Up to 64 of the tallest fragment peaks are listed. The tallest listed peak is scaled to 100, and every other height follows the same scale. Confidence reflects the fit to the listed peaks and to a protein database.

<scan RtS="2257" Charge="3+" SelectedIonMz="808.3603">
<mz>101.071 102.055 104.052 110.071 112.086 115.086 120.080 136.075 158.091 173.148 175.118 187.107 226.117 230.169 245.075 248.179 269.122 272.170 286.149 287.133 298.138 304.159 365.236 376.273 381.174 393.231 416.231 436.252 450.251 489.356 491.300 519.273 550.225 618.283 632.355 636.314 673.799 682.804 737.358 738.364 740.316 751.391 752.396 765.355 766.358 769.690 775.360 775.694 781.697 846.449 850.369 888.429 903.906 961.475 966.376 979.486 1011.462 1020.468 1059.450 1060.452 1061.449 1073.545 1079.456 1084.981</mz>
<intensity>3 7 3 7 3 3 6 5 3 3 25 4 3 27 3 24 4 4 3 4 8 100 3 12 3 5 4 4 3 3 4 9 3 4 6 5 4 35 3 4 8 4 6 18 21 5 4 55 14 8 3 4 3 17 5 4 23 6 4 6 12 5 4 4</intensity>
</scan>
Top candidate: [TMT6plex]-YGS[Phospho]IVDDERLSAEEMDER [99%]
Modifications: a TMT 6/10/11-plex tag on the N-terminus and phosphorylation on S3; Monoisotopic mass: 2422.0562 Da; Mass error: +1.2 ppm; Matched intensity: 66%; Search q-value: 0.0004; Source protein: IQ motif-containing GTPase-activating protein 2 (iqgap2, A2CE93); Location: 26-43; Protein's organism: Danio rerio; Residues the ladder does not order: I4-D6, S11-E14, M15-D16
Matched peaks: 102.055: E immonium | 104.052: M immonium | 112.086: R-NH3 immonium | 136.075: Y immonium | 158.091: y1-NH3 | 175.118: y1 | 230.169: intact tag | 245.075: DE internal | 286.149: y2-H2O | 287.133: y2-NH3 | 304.159: y2 | 365.236: a1 | 393.231: b1 | 450.251: b2 | 519.273: b3-H3PO4 | 550.225: y4 | 618.283: y10++ | 632.355: b4-H3PO4 | 673.799: y11-H2O++ | 682.804: y11++ | 740.316: y12++ | 775.694: precursor-H3PO4+++ | 846.449: b6-H3PO4 | 888.429: b14-H3PO4++ | 903.906: y15++ | 961.475: b7-H3PO4 | 966.376: y8 | 1011.462: b16-H3PO4++ | 1059.450: b7 | 1060.452: b16++ | 1061.449: y9-H2O | 1079.456: y9

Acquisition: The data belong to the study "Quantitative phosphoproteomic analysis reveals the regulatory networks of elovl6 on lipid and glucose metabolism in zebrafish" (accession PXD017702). Origin (species): Danio rerio. Recorded for this sample: material: liver; extract: IMAC phosphopeptide enrichment; tmt mix: wild type and elovl6 knockout livers. Protein cleavage by trypsin. Recorded with HCD fragmentation (instrument: Q Exactive Plus).